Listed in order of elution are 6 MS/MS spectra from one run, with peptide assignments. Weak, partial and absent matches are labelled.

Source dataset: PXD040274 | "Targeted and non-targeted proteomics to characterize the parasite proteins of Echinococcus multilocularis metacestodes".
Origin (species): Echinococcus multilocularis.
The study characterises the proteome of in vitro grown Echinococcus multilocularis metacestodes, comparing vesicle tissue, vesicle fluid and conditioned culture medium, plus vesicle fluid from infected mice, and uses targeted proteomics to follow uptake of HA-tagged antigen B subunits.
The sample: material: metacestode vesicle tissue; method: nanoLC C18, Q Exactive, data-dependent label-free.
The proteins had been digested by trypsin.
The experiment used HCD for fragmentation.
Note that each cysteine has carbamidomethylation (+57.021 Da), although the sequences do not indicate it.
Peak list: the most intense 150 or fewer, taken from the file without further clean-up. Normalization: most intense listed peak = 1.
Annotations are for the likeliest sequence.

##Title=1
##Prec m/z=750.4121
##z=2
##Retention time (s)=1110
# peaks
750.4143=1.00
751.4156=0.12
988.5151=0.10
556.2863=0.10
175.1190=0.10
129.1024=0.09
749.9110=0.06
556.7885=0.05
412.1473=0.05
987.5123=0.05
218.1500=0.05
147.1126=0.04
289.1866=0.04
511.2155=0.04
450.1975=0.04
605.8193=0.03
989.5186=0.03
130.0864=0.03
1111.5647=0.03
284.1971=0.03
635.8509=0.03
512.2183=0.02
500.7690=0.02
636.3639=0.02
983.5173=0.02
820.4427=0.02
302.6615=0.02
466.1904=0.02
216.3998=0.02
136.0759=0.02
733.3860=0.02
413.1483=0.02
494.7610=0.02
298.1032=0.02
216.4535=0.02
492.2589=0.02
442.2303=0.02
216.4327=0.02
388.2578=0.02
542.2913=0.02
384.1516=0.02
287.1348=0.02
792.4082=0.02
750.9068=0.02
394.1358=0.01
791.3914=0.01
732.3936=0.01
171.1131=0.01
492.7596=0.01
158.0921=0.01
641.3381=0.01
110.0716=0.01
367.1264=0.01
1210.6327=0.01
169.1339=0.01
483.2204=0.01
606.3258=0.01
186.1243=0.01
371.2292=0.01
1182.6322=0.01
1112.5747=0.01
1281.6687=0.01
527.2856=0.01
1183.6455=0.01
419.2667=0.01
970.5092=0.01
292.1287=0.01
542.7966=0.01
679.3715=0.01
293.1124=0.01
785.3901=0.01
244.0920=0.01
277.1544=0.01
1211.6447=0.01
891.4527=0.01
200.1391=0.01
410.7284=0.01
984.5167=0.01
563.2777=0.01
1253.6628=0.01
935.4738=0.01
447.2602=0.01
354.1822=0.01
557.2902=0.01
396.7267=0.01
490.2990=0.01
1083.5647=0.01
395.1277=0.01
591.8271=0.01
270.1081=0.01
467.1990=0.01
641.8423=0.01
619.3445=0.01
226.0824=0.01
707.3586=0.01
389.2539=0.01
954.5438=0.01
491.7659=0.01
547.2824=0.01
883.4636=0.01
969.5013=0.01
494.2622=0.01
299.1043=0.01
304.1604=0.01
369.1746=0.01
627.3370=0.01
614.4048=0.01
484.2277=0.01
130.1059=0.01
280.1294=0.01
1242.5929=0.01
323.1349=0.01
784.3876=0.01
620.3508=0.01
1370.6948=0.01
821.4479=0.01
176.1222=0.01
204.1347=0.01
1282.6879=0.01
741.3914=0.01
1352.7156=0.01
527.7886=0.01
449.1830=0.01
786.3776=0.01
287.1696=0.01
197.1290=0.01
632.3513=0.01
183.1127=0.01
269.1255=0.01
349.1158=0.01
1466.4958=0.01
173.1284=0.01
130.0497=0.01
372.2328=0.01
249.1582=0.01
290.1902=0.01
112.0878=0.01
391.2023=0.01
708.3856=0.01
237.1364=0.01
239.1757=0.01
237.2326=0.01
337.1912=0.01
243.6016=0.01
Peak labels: 110.0716 is immonium H, 112.0878 is immonium R-NH3, 129.1024 is y1-H2O, 130.0864 is y1-NH3, 130.1059 is y1-H2O 13C, 136.0759 is immonium Y, 147.1126 is y1, 200.1391 is y2-H2O, 218.1500 is y2, 289.1866 is y3, 290.1902 is y3 13C, 354.1822 is b6^2, 371.2292 is y4-NH3, 372.2328 is y4-NH3 13C, 388.2578 is y4, 410.7284 is b7^2, 492.2589 is b8^2, 492.7596 is b8^2 13C, 547.2824 is b9-H2O^2, 556.2863 is b9^2, 556.7885 is b9^2 13C, 557.2902 is b9^2 13C2, 605.8193 is b10^2, 606.3258 is b10^2 13C, 627.3370 is y11-NH3^2, 635.8509 is y11^2, 641.3381 is b11^2, 641.8423 is b11^2 13C, 679.3715 is y6, 707.3586 is b6, 741.3914 is precursor-NH3^2, 749.9110 is precursor^2, 750.4143 is precursor^2 13C, 820.4427 is b7, 821.4479 is b7 13C, 1083.5647 is a9, 1111.5647 is b9, 1112.5747 is b9 13C, 1182.6322 is a10, 1183.6455 is a10 13C, 1210.6327 is b10, 1211.6447 is b10 13C, 1253.6628 is y11-NH3, 1281.6687 is b11, 1352.7156 is b12
What it could be:
* LDHNRAIYQVAAK picked at isotope +1 (almost certain)
Theoretical neutral mass: 1497.8052 Da | Matched intensity: 56% | Taxon: Echinococcus multilocularis | Measured neutral mass: 1498.810 Da (M+1 peak)

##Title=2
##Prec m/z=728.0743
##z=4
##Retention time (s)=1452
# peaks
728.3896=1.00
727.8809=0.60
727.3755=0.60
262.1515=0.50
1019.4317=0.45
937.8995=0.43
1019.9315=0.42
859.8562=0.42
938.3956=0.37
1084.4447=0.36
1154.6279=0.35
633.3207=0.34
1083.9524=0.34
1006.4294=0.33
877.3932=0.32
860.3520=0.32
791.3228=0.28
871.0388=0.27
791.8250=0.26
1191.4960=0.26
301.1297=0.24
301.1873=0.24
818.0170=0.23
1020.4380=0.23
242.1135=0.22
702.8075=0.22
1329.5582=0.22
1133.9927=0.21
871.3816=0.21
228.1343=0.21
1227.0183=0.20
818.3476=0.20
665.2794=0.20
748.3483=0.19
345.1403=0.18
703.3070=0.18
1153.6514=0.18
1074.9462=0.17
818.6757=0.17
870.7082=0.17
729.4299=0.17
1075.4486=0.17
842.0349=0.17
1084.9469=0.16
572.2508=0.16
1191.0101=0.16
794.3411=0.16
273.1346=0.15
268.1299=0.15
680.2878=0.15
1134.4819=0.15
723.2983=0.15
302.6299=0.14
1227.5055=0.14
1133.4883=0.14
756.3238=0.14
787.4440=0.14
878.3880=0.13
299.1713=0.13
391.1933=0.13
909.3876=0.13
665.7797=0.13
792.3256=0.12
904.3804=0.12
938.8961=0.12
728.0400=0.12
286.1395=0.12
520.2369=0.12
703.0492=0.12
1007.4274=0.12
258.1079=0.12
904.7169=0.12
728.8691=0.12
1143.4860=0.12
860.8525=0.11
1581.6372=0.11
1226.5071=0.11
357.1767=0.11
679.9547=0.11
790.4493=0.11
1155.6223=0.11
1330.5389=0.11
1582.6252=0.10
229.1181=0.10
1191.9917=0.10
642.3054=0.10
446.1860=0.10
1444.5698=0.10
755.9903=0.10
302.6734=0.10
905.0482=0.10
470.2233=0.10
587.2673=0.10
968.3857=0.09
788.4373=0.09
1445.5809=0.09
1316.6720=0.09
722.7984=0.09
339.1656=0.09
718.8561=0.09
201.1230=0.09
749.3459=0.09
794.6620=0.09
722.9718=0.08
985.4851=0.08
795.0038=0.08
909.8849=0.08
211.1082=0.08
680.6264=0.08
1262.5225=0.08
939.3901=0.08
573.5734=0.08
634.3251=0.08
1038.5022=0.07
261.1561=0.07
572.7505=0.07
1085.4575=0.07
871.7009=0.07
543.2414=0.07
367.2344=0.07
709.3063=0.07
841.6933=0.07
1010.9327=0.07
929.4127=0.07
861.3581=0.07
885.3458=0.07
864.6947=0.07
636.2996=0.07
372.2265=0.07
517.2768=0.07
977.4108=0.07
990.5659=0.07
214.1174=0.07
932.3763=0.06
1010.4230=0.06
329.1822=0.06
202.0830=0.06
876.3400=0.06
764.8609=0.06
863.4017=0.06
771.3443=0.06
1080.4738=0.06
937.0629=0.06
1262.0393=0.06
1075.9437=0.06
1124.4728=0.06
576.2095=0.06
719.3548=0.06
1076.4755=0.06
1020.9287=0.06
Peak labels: 201.1230 is internal VE-CO, 211.1082 is internal VE-H2O, 229.1181 is internal VE, 258.1079 is internal AAD, 262.1515 is y2, 268.1299 is internal PTS-H2O, 286.1395 is internal PTS, 345.1403 is internal SAAD, 357.1767 is internal PTSA, 391.1933 is y3, 520.2369 is y4, 543.2414 is internal PTSAAD, 572.2508 is y9^2, 572.7505 is y9^2 13C, 573.5734 is y14^3, 633.3207 is y5, 634.3251 is y5 13C, 642.3054 is b7, 665.2794 is y11^2, 665.7797 is y11^2 13C, 679.9547 is y17^3, 680.2878 is y17^3 13C, 680.6264 is y17^3 13C2, 702.8075 is y25^4, 722.7984 is y12^2, 722.9718 is y18^3, 723.2983 is y12^2 13C, 748.3483 is y6, 749.3459 is y6 13C, 755.9903 is y19^3, 756.3238 is y19^3 13C, 791.3228 is y13^2, 791.8250 is y13^2 13C, 792.3256 is y13^2 13C2, 794.3411 is y20^3, 818.0170 is y21^3, 818.3476 is y21^3 13C, 818.6757 is y21^3 13C2, 841.6933 is y22^3, 842.0349 is y22^3 13C, 859.8562 is y14^2, 860.3520 is y14^2 13C, 860.8525 is y14^2 13C2, 861.3581 is y14^2 13C3, 870.7082 is y23^3, 871.0388 is y23^3 13C, 877.3932 is y7, 904.3804 is y24^3, 904.7169 is y24^3 13C, 905.0482 is y24^3 13C2, 909.3876 is y15^2, 909.8849 is y15^2 13C, 937.8995 is y16^2, 938.3956 is y16^2 13C, 938.8961 is y16^2 13C2, 939.3901 is y16^2 13C3, 1006.4294 is y8, 1007.4274 is y8 13C, 1010.4230 is y17-H2O^2, 1010.9327 is y17-H2O^2 13C, 1019.4317 is y17^2, 1019.9315 is y17^2 13C, 1020.4380 is y17^2 13C2, 1074.9462 is y18-H2O^2, 1075.4486 is y18-H2O^2 13C, 1075.9437 is y18-H2O^2 13C2, 1080.4738 is b20^2, 1083.9524 is y18^2, 1084.4447 is y18^2 13C, 1084.9469 is y18^2 13C2, 1085.4575 is y18^2 13C3, 1124.4728 is y19-H2O^2, 1133.4883 is y19^2, 1133.9927 is y19^2 13C, 1143.4860 is y9, 1191.0101 is y20^2, 1226.5071 is y21^2, 1227.0183 is y21^2 13C, 1262.0393 is y22^2, 1329.5582 is y11, 1444.5698 is y12, 1445.5809 is y12 13C, 1581.6372 is y13
What it could be:
* VPTSAADVEYGVHHDGEHEEDLEESR picked at isotope +2 (almost certain)
Theoretical neutral mass: 2906.2591 Da | Matched intensity: 60% | Taxon: Echinococcus multilocularis | Measured neutral mass: 2908.268 Da (M+2 peak)

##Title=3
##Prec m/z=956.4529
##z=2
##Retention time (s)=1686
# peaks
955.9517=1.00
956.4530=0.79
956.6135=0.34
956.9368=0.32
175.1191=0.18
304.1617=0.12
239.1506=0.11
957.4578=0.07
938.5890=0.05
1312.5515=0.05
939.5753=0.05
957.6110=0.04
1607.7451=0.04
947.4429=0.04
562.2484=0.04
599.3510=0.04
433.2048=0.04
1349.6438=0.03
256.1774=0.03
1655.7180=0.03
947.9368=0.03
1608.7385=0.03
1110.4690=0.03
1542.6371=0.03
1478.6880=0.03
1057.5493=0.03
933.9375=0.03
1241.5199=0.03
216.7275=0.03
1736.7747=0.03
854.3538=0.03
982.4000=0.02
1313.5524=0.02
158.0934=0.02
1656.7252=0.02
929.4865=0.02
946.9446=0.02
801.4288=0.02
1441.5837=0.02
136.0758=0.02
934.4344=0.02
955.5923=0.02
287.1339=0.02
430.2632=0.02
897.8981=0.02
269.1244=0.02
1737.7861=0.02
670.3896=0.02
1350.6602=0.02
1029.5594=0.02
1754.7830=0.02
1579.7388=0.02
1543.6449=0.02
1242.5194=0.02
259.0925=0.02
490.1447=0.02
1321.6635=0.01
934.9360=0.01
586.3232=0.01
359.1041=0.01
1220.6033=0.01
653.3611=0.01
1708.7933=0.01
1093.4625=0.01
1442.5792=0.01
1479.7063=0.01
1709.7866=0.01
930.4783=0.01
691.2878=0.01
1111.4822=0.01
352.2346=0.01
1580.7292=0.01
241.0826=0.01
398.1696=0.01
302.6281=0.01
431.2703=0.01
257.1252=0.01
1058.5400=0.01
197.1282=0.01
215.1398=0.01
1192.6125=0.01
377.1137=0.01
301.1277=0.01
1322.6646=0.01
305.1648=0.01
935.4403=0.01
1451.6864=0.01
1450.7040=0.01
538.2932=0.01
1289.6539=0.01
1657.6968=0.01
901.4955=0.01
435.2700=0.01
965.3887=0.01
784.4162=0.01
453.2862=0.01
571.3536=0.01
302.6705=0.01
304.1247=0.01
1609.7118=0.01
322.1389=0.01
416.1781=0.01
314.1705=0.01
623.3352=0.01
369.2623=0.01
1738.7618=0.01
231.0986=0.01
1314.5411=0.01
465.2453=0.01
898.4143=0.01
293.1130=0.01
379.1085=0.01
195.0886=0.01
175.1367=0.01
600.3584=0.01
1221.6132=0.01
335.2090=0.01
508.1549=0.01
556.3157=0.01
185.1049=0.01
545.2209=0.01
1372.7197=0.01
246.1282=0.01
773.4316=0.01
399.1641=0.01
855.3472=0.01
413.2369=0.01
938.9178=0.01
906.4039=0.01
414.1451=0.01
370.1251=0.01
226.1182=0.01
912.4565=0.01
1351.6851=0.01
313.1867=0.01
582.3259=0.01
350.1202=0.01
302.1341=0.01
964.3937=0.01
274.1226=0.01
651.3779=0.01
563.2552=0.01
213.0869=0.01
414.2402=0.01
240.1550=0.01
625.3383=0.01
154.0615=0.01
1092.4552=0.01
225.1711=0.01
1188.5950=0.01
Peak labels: 136.0758 is immonium Y, 158.0934 is y1-NH3, 175.1191 is y1, 197.1282 is internal LT-H2O, 213.0869 is internal TE-H2O, 215.1398 is internal LT, 231.0986 is internal TE, 239.1506 is b2-NH3, 240.1550 is b2-NH3 13C, 241.0826 is internal EE-H2O, 256.1774 is b2, 257.1252 is internal QQ, 259.0925 is internal EE, 287.1339 is y2-NH3, 293.1130 is internal YE, 302.1341 is internal TEA, 304.1617 is y2, 305.1648 is y2 13C, 352.2346 is b3-NH3, 369.2623 is b3, 416.1781 is y3-NH3, 433.2048 is y3, 453.2862 is b4-NH3, 465.2453 is b8^2, 545.2209 is y4-NH3, 562.2484 is y4, 563.2552 is y4 13C, 571.3536 is a5, 582.3259 is b5-NH3, 599.3510 is b5, 600.3584 is b5 13C, 653.3611 is b6-NH3, 670.3896 is b6, 691.2878 is y5, 773.4316 is a7, 801.4288 is b7, 854.3538 is y6, 897.8981 is y14-NH3^2, 901.4955 is a8, 906.4039 is y14^2, 912.4565 is b8-NH3, 929.4865 is b8, 946.9446 is precursor-H2O^2, 947.4429 is precursor-NH3^2, 947.9368 is precursor-NH3^2 13C, 955.9517 is precursor^2, 956.4530 is precursor^2 13C, 964.3937 is y7-H2O, 965.3887 is y7-NH3, 982.4000 is y7, 1057.5493 is b9, 1092.4552 is y8-H2O, 1093.4625 is y8-H2O 13C, 1110.4690 is y8, 1111.4822 is y8 13C, 1192.6125 is a10, 1220.6033 is b10, 1221.6132 is b10 13C, 1241.5199 is y9, 1242.5194 is y9 13C, 1312.5515 is y10, 1313.5524 is y10 13C, 1321.6635 is a11, 1322.6646 is a11 13C, 1349.6438 is b11, 1441.5837 is y11, 1442.5792 is y11 13C, 1450.7040 is a12, 1478.6880 is b12, 1542.6371 is y12, 1543.6449 is y12 13C, 1579.7388 is a13, 1580.7292 is a13 13C, 1607.7451 is b13, 1608.7385 is b13 13C, 1655.7180 is y13, 1656.7252 is y13 13C, 1708.7933 is a14, 1709.7866 is a14 13C, 1736.7747 is b14, 1737.7861 is b14 13C
What it could be:
* VRLTEAMQQYEEEER picked at isotope +1 (almost certain)
Theoretical neutral mass: 1909.8840 Da | Matched intensity: 70% | Taxon: Echinococcus multilocularis | Measured neutral mass: 1910.891 Da (M+1 peak)

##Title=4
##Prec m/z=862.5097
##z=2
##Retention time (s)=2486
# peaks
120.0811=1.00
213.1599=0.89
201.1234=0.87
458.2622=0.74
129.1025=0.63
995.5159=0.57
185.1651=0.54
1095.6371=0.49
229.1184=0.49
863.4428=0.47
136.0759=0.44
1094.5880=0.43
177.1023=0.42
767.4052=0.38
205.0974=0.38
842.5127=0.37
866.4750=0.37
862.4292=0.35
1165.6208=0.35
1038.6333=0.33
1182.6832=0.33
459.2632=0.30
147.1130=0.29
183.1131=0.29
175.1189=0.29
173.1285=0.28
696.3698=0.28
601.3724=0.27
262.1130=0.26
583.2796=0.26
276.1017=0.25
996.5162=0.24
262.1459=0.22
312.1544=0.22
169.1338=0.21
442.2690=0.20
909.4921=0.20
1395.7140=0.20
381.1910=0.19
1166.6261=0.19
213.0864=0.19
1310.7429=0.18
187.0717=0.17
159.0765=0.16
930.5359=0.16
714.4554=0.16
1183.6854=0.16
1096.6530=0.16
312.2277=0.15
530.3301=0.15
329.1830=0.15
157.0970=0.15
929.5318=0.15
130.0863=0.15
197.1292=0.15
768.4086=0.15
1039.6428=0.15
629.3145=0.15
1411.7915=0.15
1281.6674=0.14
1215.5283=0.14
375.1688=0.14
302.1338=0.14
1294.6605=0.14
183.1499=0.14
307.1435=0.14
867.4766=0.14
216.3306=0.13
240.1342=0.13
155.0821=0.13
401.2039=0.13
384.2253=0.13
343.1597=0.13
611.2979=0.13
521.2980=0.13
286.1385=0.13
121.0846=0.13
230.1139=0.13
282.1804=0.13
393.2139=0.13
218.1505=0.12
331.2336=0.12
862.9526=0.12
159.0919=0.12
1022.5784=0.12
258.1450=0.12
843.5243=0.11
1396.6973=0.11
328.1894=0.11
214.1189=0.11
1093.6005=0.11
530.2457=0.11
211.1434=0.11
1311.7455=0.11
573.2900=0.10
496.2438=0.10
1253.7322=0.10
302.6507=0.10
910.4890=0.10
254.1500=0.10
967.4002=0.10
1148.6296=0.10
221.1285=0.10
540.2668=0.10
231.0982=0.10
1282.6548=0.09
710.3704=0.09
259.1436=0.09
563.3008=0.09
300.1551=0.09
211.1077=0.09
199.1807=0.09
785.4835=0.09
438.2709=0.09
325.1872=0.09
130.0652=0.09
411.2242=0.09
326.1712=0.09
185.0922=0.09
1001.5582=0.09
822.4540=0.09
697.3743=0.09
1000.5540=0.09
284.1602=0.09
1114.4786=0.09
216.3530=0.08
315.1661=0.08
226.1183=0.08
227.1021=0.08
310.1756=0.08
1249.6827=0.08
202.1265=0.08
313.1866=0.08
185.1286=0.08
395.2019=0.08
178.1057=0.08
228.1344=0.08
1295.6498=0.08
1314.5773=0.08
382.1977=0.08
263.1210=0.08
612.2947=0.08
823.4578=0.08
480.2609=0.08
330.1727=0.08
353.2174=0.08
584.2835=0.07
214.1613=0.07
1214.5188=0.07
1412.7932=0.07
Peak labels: 129.1025 is y1-H2O, 130.0863 is y1-NH3, 147.1130 is y1, 185.1651 is a2, 201.1234 is y2-NH3, 202.1265 is y2-NH3 13C, 213.1599 is b2, 214.1613 is b2 13C, 218.1505 is y2, 228.1344 is internal VGA, 230.1139 is internal TGA, 240.1342 is internal VTG-H2O, 254.1500 is internal GPV, 258.1450 is internal VTG, 312.2277 is b3, 313.1866 is internal AQL, 325.1872 is internal PVGA, 329.1830 is internal VTGA, 331.2336 is y3, 384.2253 is internal IAAQ, 438.2709 is internal PVGAI, 442.2690 is y4-NH3, 530.3301 is y5, 601.3724 is y6, 714.4554 is y7, 785.4835 is y8, 842.5127 is y9, 1038.6333 is y11, 1039.6428 is y11 13C, 1182.6832 is y13, 1183.6854 is y13 13C, 1253.7322 is y14, 1310.7429 is y15, 1311.7455 is y15 13C, 1411.7915 is y16, 1412.7932 is y16 13C
What it could be:
* VLVTGASGPVGAIAAQLAK picked at isotope +1 (almost certain)
Theoretical neutral mass: 1722.0040 Da | Matched intensity: 28% | Taxon: Echinococcus multilocularis | Measured neutral mass: 1723.005 Da (M+1 peak)

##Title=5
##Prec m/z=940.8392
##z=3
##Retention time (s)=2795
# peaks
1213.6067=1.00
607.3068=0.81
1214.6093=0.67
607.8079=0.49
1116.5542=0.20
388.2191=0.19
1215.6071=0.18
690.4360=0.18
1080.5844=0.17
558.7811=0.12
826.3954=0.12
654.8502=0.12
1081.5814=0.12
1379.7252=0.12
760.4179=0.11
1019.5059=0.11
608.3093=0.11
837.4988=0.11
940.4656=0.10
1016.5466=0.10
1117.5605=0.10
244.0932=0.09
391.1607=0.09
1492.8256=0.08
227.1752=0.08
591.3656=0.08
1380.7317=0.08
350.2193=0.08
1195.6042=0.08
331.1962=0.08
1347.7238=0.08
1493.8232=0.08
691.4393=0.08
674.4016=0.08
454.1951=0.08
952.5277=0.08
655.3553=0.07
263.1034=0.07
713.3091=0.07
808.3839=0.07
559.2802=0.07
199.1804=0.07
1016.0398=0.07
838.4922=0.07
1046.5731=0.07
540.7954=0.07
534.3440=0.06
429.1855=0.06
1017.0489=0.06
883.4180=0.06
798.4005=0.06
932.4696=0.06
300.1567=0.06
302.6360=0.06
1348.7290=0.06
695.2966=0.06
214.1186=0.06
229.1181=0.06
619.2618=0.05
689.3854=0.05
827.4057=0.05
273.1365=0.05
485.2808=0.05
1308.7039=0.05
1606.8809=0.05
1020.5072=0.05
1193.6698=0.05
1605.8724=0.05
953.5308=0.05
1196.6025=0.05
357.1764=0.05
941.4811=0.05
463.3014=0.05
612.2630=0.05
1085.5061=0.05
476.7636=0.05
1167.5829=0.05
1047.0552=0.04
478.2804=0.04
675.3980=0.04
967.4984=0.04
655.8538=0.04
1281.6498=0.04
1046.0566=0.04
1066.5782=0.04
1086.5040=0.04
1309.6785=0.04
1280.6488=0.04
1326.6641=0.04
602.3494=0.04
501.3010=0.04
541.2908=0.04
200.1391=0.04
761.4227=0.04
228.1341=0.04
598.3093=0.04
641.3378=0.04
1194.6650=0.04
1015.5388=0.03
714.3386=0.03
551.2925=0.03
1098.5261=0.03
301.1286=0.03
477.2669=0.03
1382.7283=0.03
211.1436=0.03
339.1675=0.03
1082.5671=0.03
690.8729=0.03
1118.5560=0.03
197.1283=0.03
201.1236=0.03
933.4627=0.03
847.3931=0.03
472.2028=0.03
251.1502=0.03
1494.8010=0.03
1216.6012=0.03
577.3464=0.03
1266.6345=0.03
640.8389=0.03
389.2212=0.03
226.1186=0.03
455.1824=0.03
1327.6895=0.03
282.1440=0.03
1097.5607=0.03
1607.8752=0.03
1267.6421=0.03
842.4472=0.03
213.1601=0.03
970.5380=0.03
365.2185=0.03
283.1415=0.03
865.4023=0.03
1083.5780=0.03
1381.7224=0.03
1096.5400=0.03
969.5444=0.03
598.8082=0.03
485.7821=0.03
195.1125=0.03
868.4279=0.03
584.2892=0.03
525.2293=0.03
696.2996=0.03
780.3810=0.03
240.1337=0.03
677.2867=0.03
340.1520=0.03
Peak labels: 195.1125 is internal PP, 199.1804 is internal LL-CO, 201.1236 is internal ID-CO, 211.1436 is internal LP, 213.1601 is b2, 227.1752 is internal LL, 228.1341 is internal AGV, 229.1181 is internal ID, 244.0932 is internal DQ, 251.1502 is y5^2, 263.1034 is internal FD, 282.1440 is internal PPS, 300.1567 is internal IDA, 331.1962 is y3, 339.1675 is internal PPSG, 350.2193 is b3, 357.1764 is internal DQI, 388.2191 is y4, 389.2212 is y4 13C, 391.1607 is internal FDQ, 454.1951 is internal PPSGD, 463.3014 is b4, 472.2028 is internal DQID, 476.7636 is b9^2, 477.2669 is b9^2 13C, 501.3010 is y5, 525.2293 is internal PPSGDA, 534.3440 is b5, 540.7954 is b10^2, 558.7811 is y12^2, 559.2802 is y12^2 13C, 591.3656 is b6, 598.3093 is y13-H2O^2, 598.8082 is y13-H2O^2 13C, 602.3494 is y6, 607.3068 is y13^2, 607.8079 is y13^2 13C, 608.3093 is y13^2 13C2, 654.8502 is b12^2, 655.3553 is b12^2 13C, 655.8538 is b12^2 13C2, 689.3854 is y7, 690.4360 is b7, 691.4393 is b7 13C, 760.4179 is y8, 761.4227 is y8 13C, 837.4988 is b8, 932.4696 is y10, 952.5277 is b9, 953.5308 is b9 13C, 1019.5059 is y11, 1020.5072 is y11 13C, 1080.5844 is b10, 1081.5814 is b10 13C, 1098.5261 is y12-H2O, 1116.5542 is y12, 1117.5605 is y12 13C, 1118.5560 is y12 13C2, 1193.6698 is b11, 1194.6650 is b11 13C, 1195.6042 is y13-H2O, 1196.6025 is y13-H2O 13C, 1213.6067 is y13, 1214.6093 is y13 13C, 1215.6071 is y13 13C2, 1216.6012 is y13 13C3, 1308.7039 is b12, 1309.6785 is y14-NH3, 1327.6895 is b27-H2O^2, 1379.7252 is b13, 1380.7317 is b13 13C, 1492.8256 is b14, 1493.8232 is b14 13C, 1605.8724 is b15, 1606.8809 is b15 13C, 1607.8752 is b15 13C2
What it could be:
* LVHLAGVFDQIDALLPPSGDASTIGPSK picked at isotope +2 (almost certain)
Theoretical neutral mass: 2817.4913 Da | Matched intensity: 71% | Taxon: Echinococcus multilocularis | Measured neutral mass: 2819.496 Da (M+2 peak)

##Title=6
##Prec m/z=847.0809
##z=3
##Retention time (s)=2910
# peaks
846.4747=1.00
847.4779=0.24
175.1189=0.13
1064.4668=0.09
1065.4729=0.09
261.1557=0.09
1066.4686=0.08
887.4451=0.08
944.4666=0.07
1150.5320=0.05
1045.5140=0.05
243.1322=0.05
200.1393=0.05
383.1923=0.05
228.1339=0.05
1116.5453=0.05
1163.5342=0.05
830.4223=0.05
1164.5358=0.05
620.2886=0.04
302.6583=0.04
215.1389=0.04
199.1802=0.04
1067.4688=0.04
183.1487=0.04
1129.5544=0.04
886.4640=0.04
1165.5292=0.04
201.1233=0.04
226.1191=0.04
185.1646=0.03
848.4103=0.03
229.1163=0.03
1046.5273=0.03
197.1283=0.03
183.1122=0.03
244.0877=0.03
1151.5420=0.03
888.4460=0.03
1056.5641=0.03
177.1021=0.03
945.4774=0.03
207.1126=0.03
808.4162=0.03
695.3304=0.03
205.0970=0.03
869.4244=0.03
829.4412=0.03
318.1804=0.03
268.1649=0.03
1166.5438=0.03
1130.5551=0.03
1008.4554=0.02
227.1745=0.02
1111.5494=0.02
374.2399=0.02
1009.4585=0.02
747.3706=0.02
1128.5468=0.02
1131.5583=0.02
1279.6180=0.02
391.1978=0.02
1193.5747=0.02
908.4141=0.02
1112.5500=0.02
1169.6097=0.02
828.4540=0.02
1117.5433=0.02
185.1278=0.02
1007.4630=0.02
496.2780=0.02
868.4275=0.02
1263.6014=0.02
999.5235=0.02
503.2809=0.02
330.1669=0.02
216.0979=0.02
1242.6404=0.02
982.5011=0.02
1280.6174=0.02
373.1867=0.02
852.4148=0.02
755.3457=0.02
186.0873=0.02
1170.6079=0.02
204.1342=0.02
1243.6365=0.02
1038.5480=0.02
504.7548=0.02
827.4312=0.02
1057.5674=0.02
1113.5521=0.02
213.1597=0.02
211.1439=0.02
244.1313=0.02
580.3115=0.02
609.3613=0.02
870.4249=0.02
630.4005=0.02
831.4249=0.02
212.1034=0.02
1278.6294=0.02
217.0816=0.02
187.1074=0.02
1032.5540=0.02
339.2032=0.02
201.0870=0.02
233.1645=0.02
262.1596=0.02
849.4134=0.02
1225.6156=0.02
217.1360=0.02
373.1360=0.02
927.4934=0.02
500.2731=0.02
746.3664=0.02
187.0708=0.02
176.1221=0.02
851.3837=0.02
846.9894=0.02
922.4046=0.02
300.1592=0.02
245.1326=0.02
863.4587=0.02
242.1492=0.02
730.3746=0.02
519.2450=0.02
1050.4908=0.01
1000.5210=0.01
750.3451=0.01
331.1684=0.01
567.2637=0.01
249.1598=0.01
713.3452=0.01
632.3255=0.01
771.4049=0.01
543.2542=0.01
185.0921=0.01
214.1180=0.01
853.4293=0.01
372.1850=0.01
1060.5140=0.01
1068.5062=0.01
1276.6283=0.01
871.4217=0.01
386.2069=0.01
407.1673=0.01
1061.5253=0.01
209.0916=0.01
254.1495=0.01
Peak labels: 214.1180 is b3, 244.1313 is y2-NH3, 261.1557 is y2, 262.1596 is y2 13C, 374.2399 is y3, 503.2809 is y4, 632.3255 is y5, 746.3664 is y6, 908.4141 is b9, 1064.4668 is y9, 1065.4729 is y9 13C, 1066.4686 is y9 13C2, 1067.4688 is y9 13C3, 1150.5320 is b11, 1151.5420 is b11 13C, 1163.5342 is y10, 1164.5358 is y10 13C, 1165.5292 is y10 13C2, 1276.6283 is y11
What it could be:
* GVGTNENTIIEIIVGCTNEEINK with a sodium ion in place of a proton (+21.982 Da); the site is not settled (about even)
Measured neutral mass: 2538.221 Da